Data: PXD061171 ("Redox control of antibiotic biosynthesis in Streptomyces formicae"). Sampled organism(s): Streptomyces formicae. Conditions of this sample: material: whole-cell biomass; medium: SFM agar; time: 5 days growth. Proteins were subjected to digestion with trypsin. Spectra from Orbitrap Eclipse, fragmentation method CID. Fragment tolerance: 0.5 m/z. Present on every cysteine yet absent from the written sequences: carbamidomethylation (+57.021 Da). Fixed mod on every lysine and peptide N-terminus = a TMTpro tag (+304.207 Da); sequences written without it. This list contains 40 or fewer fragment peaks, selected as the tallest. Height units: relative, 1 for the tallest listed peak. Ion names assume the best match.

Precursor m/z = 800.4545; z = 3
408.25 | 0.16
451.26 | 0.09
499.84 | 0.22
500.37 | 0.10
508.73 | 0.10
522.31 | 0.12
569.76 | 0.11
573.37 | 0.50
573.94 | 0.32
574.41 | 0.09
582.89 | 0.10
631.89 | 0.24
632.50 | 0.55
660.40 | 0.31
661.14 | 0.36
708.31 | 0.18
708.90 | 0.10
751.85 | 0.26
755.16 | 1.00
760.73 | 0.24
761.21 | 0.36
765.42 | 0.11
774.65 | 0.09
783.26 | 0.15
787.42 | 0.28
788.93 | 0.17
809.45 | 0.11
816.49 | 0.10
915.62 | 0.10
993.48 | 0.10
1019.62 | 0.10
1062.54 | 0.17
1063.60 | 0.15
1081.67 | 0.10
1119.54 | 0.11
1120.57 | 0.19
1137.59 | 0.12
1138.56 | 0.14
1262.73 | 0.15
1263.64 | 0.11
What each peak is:
660.40 b10^2
787.42 b13^2
1262.73 b9
1137.59 y12
809.45 y8-H2O
1263.64 b9+i
569.76 y12^2
993.48 b17^2
708.90 b11^2
816.49 b5
915.62 b6
Possible peptides:
1. EVLLGVTFVGPGVGELIHSAT: 0.60
Observed mass: 2398.342 Da